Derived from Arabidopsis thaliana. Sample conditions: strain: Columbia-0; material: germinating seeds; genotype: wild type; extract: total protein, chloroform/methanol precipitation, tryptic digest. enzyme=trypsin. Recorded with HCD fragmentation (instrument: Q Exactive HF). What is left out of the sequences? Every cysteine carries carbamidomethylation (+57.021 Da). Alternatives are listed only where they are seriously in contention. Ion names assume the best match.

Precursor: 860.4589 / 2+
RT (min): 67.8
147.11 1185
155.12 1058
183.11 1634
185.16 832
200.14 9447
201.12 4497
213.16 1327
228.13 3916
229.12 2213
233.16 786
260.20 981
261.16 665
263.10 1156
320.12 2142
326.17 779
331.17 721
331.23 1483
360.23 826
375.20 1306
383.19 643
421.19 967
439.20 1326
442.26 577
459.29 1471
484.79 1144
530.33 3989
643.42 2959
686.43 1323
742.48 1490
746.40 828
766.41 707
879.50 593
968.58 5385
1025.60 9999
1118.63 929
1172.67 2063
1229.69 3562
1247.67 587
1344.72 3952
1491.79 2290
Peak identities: 147.11 [y1]; 185.16 [internal VI-CO]; 200.14 [a2]; 201.12 [internal EV-CO]; 213.16 [internal VI]; 228.13 [b2]; 229.12 [internal EV]; 233.16 [internal IF-CO]; 260.20 [y2]; 261.16 [internal IF]; 263.10 [internal FN[Deamidated]]; 320.12 [internal FN[Deamidated]G]; 326.17 [internal PEV]; 331.23 [y3]; 375.20 [b3]; 383.19 [internal GPEV]; 442.26 [y4-NH3]; 459.29 [y4]; 484.79 [y9^2]; 530.33 [y5]; 643.42 [y6]; 742.48 [y7]; 746.40 [y14^2]; 968.58 [y9]; 1025.60 [y10]; 1172.67 [y11]; 1229.69 [y12]; 1344.72 [y13]; 1491.79 [y14]
Peptide: NIFN[Deamidated]GFGPEVIAQALK via the M+1 peak
How sure: 90%
Modified residues: deamidation on N4 | Elemental formula: C80H123N19O23 | Cleavages seen: 13 of 15 | Precursor neutral mass: 1718.903 Da (M+1 peak) | Residues the ladder does not order: N1-I2, P8-E9